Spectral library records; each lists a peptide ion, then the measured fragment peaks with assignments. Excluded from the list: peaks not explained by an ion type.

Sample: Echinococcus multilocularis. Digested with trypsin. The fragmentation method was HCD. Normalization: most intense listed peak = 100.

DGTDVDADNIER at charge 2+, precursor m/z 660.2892
173.056|30 b2
175.119|77 y1
256.093|32 b3-H2O
274.104|16 b3
371.120|33 b4-H2O
389.130|30 b4
531.288|35 y4
646.317|21 y5
717.349|51 y6
832.379|100 y7
1046.468|21 y9
Chance of being right: 99%

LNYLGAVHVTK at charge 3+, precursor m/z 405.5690
84.081|11 Imm-K-NH3
86.097|100 Imm-L/I
110.072|17 Imm-H
129.102|14 y1-H2O
130.087|7 y1-NH3
136.076|54 Imm-Y
147.113|9 y1
200.140|4 a2
209.140|5 VH-CO internal
211.108|10 b2-NH3
228.135|12 b2
237.134|12 VH internal
248.160|5 y2
250.119|21 NY-CO internal
278.114|5 NY internal
347.229|5 y3
356.212|6 y7^2+
365.193|13 GAVH internal
484.289|10 y4
711.414|21 y7
824.494|5 y8
Chance of being right: 99%

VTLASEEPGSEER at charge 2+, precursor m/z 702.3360
157.134|6 LA-CO internal
173.129|18 a2
175.119|11 y1
183.113|23 b2-H2O
185.129|7 LA internal
187.144|11 TL-CO internal
201.123|23 b2
215.139|12 TL internal
217.082|6 SE internal
286.177|10 TLA internal
296.197|46 b3-H2O
304.162|13 y2
314.207|8 b3
337.660|3 y6^2+
346.124|5 SEE internal
357.251|4 a4
385.245|6 b4
433.203|3 y3
577.258|7 y5
657.285|7 y6-NH3
674.310|100 y6
785.336|6 y7-H2O
803.355|26 y7
914.383|4 y8-H2O
932.397|22 y8
1001.415|5 y9-H2O
1019.427|76 y9
1072.447|5 y10-H2O
1090.464|51 y10
1203.549|21 y11
1304.596|3 y12
Chance of being right: 99%

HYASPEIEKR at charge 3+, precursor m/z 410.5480
86.097|69 Imm-L/I
102.056|14 Imm-E
110.072|100 Imm-H
136.076|27 Imm-Y
175.119|33 y1
227.101|7 PE internal
273.135|18 a2
301.130|30 b2
303.214|32 y2
354.157|13 b3-H2O
386.221|14 y6^2+
432.256|31 y3
441.187|24 b4-H2O
459.198|46 b4
545.340|24 y4
656.370|8 y5-H2O
674.382|16 y5
685.293|14 b6
771.433|12 y6
Chance of being right: 99%